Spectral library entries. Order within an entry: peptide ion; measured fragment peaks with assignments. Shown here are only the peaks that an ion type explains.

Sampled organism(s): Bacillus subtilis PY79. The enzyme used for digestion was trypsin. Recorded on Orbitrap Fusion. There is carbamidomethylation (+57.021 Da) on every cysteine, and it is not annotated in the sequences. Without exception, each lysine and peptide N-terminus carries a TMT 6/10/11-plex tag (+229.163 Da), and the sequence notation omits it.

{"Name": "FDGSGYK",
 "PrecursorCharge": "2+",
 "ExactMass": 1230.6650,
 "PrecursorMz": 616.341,
 "mz": [230.171, 740.417, 492.267, 376.277, 855.443, 828.412, 693.343, 596.363, 856.409, 349.245, 377.240, 636.321, 549.289, 608.325, 539.341, 683.395],
 "intensity": [100, 38, 34, 32, 15, 13, 11, 10, 10, 9, 9, 7, 7, 6, 6, 6],
 "annotation": ["whole tag", "y5", "b2", "y1", "y6", "a6", "b5", "y3", "b6", "a1", "b1", "b4", "b3", "a4", "y2", "y4"]}
Confidence: almost certain, 99%

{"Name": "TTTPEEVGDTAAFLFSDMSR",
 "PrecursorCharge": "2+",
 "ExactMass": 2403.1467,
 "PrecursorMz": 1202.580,
 "mz": [230.171, 393.193, 432.268, 331.219, 1245.602, 533.316, 888.458, 175.119, 303.224, 505.321, 1417.657, 987.528, 1159.572, 759.413, 356.146, 515.305, 860.460, 120.081, 1002.479, 1144.556, 414.257, 731.418, 742.325, 404.272, 245.126, 595.251, 1516.727, 158.092, 1073.510],
 "intensity": [100, 58, 45, 44, 44, 36, 30, 29, 27, 25, 17, 15, 13, 12, 12, 11, 10, 10, 10, 10, 10, 10, 9, 9, 9, 7, 7, 6, 6],
 "annotation": ["whole tag", "y3", "b2", "b1", "y11", "b3", "b6", "y1", "a1", "a3", "y13", "b7", "b9", "b5", "internal PEE", "b3-18", "a6", "immonium F", "y8", "y10", "b2-18", "a5", "y6", "a2", "y2-17", "y5", "y14", "y1-17", "y9"]}
Confidence: almost certain, 99%

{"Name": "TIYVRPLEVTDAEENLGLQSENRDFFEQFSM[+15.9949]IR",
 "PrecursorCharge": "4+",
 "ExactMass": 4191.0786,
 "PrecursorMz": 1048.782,
 "mz": [1516.861, 1960.026, 1845.984, 230.171, 1716.941, 2612.242, 2130.132, 845.509, 607.367, 175.119, 1201.719, 1587.899, 2972.520, 1156.581, 3523.760, 2169.077, 120.081, 862.539, 1541.754, 2283.116, 331.219, 733.402, 444.303, 2073.113, 1271.609, 2412.163, 942.564, 706.437, 326.172, 136.076, 1173.724, 455.216, 3266.667],
 "intensity": [100, 83, 66, 48, 46, 44, 39, 29, 28, 26, 23, 22, 20, 20, 18, 18, 17, 17, 16, 16, 16, 16, 15, 15, 14, 14, 13, 13, 10, 10, 10, 10, 10],
 "annotation": ["b11", "b15", "b14", "whole tag", "b13", "y22-64", "b17", "b5-17", "b3", "y1", "b8", "b12", "b24", "y9-64", "b28", "y18-64", "immonium F", "b5", "y12-64", "y19-64", "b1", "y6-64", "b2", "b16", "y10-64", "y20-64", "b6-17", "b4", "y5-18^2+", "immonium Y", "a8", "y7-17^2+", "b26"]}
Confidence: almost certain, 99%

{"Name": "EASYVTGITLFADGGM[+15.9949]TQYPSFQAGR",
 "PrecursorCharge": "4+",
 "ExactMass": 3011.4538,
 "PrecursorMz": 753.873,
 "mz": [762.392, 680.347, 779.416, 937.486, 925.455, 880.464, 230.171, 1133.606, 136.076, 517.284, 919.475, 120.081, 1151.610, 665.338, 652.352, 1154.561, 1053.514, 1050.568, 175.119, 215.140, 745.371, 173.056, 187.145, 303.178, 578.306, 662.338, 862.453, 430.251, 197.129, 359.214, 185.093, 1036.490, 751.421, 499.273, 431.238],
 "intensity": [100, 59, 50, 48, 32, 32, 29, 24, 22, 21, 19, 18, 16, 13, 10, 9, 8, 8, 7, 7, 7, 6, 6, 6, 6, 6, 6, 6, 5, 5, 5, 4, 4, 4, 4],
 "annotation": ["y7", "b4", "b5", "b7", "y8", "b6", "whole tag", "b9-18", "immonium Y", "b3", "b7-18", "immonium F", "b9", "y6", "a4", "y10", "y9", "b8", "y1", "internal IT", "y7-17", "internal DG", "internal IT-28", "y3", "y5", "b4-18", "b6-18", "b2", "internal IT-18", "b1", "internal PS", "y9-17", "a5", "b3-18", "y4"]}
Confidence: almost certain, 99%

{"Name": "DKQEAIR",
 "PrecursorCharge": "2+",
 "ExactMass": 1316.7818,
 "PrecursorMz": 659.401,
 "mz": [973.603, 230.171, 650.887, 175.119, 480.284, 959.560, 515.803, 1030.598, 1002.599, 359.241, 345.198, 572.345, 650.396, 931.569, 830.518, 956.579],
 "intensity": [100, 60, 41, 39, 26, 26, 24, 21, 21, 19, 15, 12, 11, 8, 7, 6],
 "annotation": ["y6", "whole tag", "parent-17^2+", "y1", "b4^2+", "b4", "b5^2+", "b5", "a5", "y3", "b1", "b6^2+", "parent-18^2+", "a4", "b3", "y6-17"]}
Confidence: almost certain, 98%